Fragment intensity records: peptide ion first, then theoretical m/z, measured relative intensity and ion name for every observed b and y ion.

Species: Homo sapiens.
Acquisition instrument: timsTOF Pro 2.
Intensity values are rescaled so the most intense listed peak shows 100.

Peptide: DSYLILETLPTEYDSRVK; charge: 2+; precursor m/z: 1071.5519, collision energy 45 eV
366.130	61	b3
479.214	47	b4
489.314	5	y4
592.298	36	b5
604.341	41	y5
705.382	26	b6
834.424	29	b7
935.472	24	b8
1048.556	27	b9
1094.548	100	y9
1207.632	32	y10
1308.679	43	y11
1437.722	12	y12
1550.806	13	y13

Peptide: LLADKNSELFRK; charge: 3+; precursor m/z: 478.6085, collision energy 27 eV
227.175	16	b2
303.214	28	y2
390.224	18	y6(2+)
436.230	27	b8(2+)
450.282	2	y3
511.293	20	y8(2+)
563.366	19	y4
566.306	18	b10(2+)
568.807	26	y9(2+)
604.325	100	y10(2+)
655.377	17	b6
660.867	23	y11(2+)
692.409	11	y5
779.441	17	y6
871.452	4	b8
893.484	14	y7
1021.579	13	y8

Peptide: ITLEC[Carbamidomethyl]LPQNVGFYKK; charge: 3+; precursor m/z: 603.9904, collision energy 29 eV
215.139	36	b2
328.223	29	b3
371.218	23	y6(2+)
438.271	17	y3
457.266	19	b4
492.269	26	y8(2+)
540.795	34	y9(2+)
585.340	27	y4
597.338	47	y10(2+)
617.296	23	b5
642.361	38	y5
677.353	62	y11(2+)
730.380	38	b6
741.429	22	y6
741.874	52	y12(2+)
798.416	100	y13(2+)
827.433	7	b7
848.940	53	y14(2+)
855.472	13	y7
955.492	2	b8
983.531	20	y8
1069.535	13	b9
1080.584	43	y9
1168.603	11	b10
1193.668	9	y10
1353.698	11	y11

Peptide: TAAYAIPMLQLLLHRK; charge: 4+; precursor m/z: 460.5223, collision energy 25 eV
440.273	55	y3
553.357	66	y4
624.884	100	y10(2+)
666.441	61	y5
779.525	46	y6
798.476	90	y13(2+)
907.584	91	y7
1020.668	46	y8

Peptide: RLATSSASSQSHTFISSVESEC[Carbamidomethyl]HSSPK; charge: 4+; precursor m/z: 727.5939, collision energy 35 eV
607.300	68	b12(2+)
715.319	70	y6
787.900	92	b15(2+)
831.416	88	b16(2+)
874.932	100	b17(2+)
931.394	56	y8
1060.436	31	y9

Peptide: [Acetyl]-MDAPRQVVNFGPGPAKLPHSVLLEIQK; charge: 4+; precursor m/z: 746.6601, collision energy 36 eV
275.171	37	y2
289.085	50	b2
360.122	41	b3
371.171	55	b6(2+)
388.255	34	y3
420.705	37	b7(2+)
465.287	24	y8(2+)
470.239	53	b8(2+)
517.298	47	y4
527.261	52	b9(2+)
533.816	18	y9(2+)
582.343	60	y10(2+)
600.795	61	b10(2+)
613.276	51	b5
629.306	20	b11(2+)
630.382	30	y5
638.885	51	y11(2+)
677.832	41	b12(2+)
738.451	49	y13(2+)
741.335	51	b6
743.466	26	y6
754.869	42	b14(2+)
786.977	100	y14(2+)
815.488	32	y15(2+)
840.403	38	b7
842.535	24	y7
864.014	77	y16(2+)
892.525	52	y17(2+)
910.977	43	b17(2+)
929.567	79	y8
939.472	34	b8
959.504	21	b18(2+)
966.059	52	y18(2+)
1023.081	39	y19(2+)
1028.033	55	b19(2+)
1053.515	95	b9
1066.625	10	y9
1072.615	13	y20(2+)
1163.678	41	y10
1177.625	24	b22(2+)
1200.583	61	b10
1257.604	49	b11
1276.762	36	y11
1404.857	24	y12
1572.947	24	y14

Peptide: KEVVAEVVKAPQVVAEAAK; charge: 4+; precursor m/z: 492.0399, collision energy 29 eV
218.150	58	y2
289.187	55	y3
357.213	63	b3
378.219	72	b7(2+)
418.230	37	y4
427.753	61	b8(2+)
456.282	35	b4
456.761	9	y9(2+)
489.267	100	y5
491.800	51	b9(2+)
492.280	50	y10(2+)
527.319	60	b5
575.845	4	b11(2+)
588.335	68	y6
639.874	57	b12(2+)
655.396	42	y13(2+)
656.361	32	b6
687.404	50	y7
755.430	66	b7
755.435	64	y15(2+)
815.462	43	y8
854.498	54	b8
854.504	54	y17(2+)
912.515	47	y9
983.552	28	y10
1053.630	18	b10
1150.683	33	b11

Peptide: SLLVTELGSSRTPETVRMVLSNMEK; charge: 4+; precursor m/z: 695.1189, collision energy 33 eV
276.155	100	y2
314.207	31	b3
413.276	32	b4
756.450	46	b7
767.392	39	y13(2+)
813.472	10	b8
820.423	55	y7
895.966	56	y15(2+)
979.522	26	b18(2+)
1068.051	37	y19(2+)
1107.565	28	y9
1132.572	16	y20(2+)
1183.096	46	y21(2+)
1307.681	4	y11

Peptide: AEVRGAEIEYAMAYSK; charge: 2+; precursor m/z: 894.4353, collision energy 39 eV
456.257	44	b4
468.245	96	y4
599.286	81	y5
833.386	33	y7
955.484	66	b9
962.429	25	y8
1189.585	96	b11
1391.662	100	b13
1554.726	77	b14
1641.758	66	b15

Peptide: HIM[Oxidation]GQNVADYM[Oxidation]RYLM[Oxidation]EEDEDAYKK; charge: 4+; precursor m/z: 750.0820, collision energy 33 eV
349.158	90	b6(2+)
398.186	92	b3
398.692	14	b7(2+)
434.211	79	b8(2+)
438.271	58	y3
455.207	47	b4
509.308	45	y4
583.266	29	b5
637.266	60	y10(2+)
697.309	83	b6
724.824	49	b12(2+)
796.377	71	b7
806.356	89	b13(2+)
862.898	50	b14(2+)
867.414	5	b8
868.405	54	y7
926.908	42	y14(2+)
936.416	70	b15(2+)
982.441	38	b9
997.447	25	y8
1000.937	100	b16(2+)
1008.440	63	y15(2+)
1065.953	53	y16(2+)
1101.472	66	y17(2+)
1126.490	33	y9
1151.006	49	y18(2+)
1245.006	48	b20(2+)
1273.525	47	y10
1300.568	59	y21(2+)
1362.057	43	b22(2+)

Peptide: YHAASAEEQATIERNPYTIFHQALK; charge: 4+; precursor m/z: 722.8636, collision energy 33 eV
301.130	51	b2
372.167	52	b3
430.183	12	b8(2+)
459.293	48	y4
530.236	100	b5
596.352	44	y5
730.315	18	b7
743.420	48	y6
808.931	58	y13(2+)
836.390	32	b15(2+)
856.504	25	y7
859.358	41	b8
865.473	47	y14(2+)
915.997	45	y15(2+)
957.552	50	y8
1180.106	67	y20(2+)

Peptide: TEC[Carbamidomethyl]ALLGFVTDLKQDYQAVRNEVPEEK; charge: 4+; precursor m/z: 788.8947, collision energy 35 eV
231.098	56	b2
276.155	26	y2
462.165	100	b4
502.251	5	y4
575.249	41	b5
649.839	85	y11(2+)
688.333	44	b6
731.370	53	y12(2+)
788.884	80	y13(2+)
788.906	60	b14(2+)
844.405	23	y7
916.961	12	y15(2+)
973.503	11	y16(2+)
1031.016	50	y17(2+)
1081.540	46	y18(2+)
1204.608	58	y20(2+)
1212.105	44	b21(2+)
1233.119	64	y21(2+)
1289.661	48	y22(2+)
1461.733	5	y12

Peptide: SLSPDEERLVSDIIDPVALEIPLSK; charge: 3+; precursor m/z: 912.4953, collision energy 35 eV
288.155	13	b3
444.282	60	y4
485.303	33	y9(2+)
500.235	33	b5
514.256	47	b9(2+)
533.829	73	y10(2+)
557.366	23	y5
591.342	84	y11(2+)
607.307	42	b11(2+)
647.884	71	y12(2+)
664.820	32	b12(2+)
686.408	22	y6
704.427	33	y13(2+)
721.362	62	b13(2+)
758.320	20	b7
777.904	45	b14(2+)
799.492	31	y7
805.456	33	y15(2+)
835.418	82	b15(2+)
870.529	34	y8
883.944	38	b16(2+)
911.532	32	y17(2+)
914.421	16	b8
933.478	35	b17(2+)
968.997	35	b18(2+)
969.598	29	y9
1025.539	21	b19(2+)
1027.505	32	b9
1054.104	31	y19(2+)
1066.651	100	y10
1090.060	49	b20(2+)
1126.574	23	b10
1146.602	38	b21(2+)
1181.678	20	y11
1213.606	12	b11
1224.665	34	y22(2+)
1268.181	29	y23(2+)
1294.762	28	y12
1328.633	21	b12
1441.717	17	b13
1554.801	21	b14
1609.905	3	y15
1669.828	30	b15

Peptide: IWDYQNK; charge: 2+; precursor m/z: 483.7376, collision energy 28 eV
261.156	23	y2
389.214	21	y3
415.198	15	b3
552.278	17	y4
667.305	100	y5
853.384	42	y6